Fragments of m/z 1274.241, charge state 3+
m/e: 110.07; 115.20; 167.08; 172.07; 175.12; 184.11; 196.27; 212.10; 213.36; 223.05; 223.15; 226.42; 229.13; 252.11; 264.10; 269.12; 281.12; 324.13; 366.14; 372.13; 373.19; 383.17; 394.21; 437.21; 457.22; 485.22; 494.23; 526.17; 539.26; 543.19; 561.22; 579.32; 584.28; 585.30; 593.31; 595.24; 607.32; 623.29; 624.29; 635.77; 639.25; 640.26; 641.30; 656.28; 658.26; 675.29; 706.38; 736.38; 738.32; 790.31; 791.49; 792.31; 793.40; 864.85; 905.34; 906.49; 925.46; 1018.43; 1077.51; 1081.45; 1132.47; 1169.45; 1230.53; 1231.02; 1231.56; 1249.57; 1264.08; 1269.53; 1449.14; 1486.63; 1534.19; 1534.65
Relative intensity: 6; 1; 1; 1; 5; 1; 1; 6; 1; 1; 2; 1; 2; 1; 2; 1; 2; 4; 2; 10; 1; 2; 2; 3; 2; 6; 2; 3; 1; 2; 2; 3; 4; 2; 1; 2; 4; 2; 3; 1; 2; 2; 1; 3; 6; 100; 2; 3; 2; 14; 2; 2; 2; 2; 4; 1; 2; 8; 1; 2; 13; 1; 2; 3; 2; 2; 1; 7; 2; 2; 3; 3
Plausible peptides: {"GNPNC[+57.0215]LVGIGEHIWLGEIDENSFHNIDDPNC[+57.0215]ER": 0.90}
Modified residues: carbamidomethylation on C5 and carbamidomethylation on C31; Chemical formula: C162H242N48O56S2; Bonds covered: 14 of 32; Stretches of unproven order: G1-N2, V7-I9, G10-I13, W14-F23, P29-E32
Interpreted peaks:
110.07 → imm H
172.07 → b2
175.12 → y1
184.11 → int NP-CO
212.10 → int NP
269.12 → b3
324.13 → int GEH
366.14 → b4-NH3
372.13 → int PNC[+57.0215]
373.19 → int C[+57.0215]LV
383.17 → b4
437.21 → int IGEH
485.22 → int PNC[+57.0215]L
526.17 → b5-NH3
543.19 → b5
561.22 → y4-NH3
584.28 → int PNC[+57.0215]LV
639.25 → b6-NH3
641.30 → int PNC[+57.0215]LVG
656.28 → b6
658.26 → y5-NH3
675.29 → y5
738.32 → b7-NH3
790.31 → y6
864.85 → y14-H2O^2
905.34 → y7
925.46 → b9
1018.43 → y8
1132.47 → y9
1230.53 → y20^2
1231.56 → b12-NH3
1269.53 → y10

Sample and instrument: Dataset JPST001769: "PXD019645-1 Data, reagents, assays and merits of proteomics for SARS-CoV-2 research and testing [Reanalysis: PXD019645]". The digesting enzyme was trypsin. Mass spectrometer used: Orbitrap Fusion Lumos.